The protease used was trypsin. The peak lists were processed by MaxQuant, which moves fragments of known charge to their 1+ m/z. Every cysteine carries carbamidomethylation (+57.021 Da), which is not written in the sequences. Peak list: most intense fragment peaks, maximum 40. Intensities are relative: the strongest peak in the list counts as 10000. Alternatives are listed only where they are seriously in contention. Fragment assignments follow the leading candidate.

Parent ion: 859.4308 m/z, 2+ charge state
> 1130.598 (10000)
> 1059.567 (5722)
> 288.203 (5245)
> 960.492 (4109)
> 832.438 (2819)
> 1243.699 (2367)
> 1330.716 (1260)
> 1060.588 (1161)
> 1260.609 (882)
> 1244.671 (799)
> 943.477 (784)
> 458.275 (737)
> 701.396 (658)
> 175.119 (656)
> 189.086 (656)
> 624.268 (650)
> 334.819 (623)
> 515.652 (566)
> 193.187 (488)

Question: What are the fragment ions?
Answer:
y1+ +R	175.119
y2+ +L	288.203
y6+	701.396
y7+ +M	832.438
y8+ +Q	960.492
y9+ +V	1059.567
y10+ +A	1130.598
y11+ +L	1243.699
y12+ +S	1330.716
y8-NH3+	943.477
a2+	189.086

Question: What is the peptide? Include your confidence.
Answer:
#1 SEGNSLAVQMQGLDLR, 99%

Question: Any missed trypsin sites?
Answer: There are none.

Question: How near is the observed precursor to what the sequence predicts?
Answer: Calculation gives m/z 859.4305, hence an error of +0.3 ppm.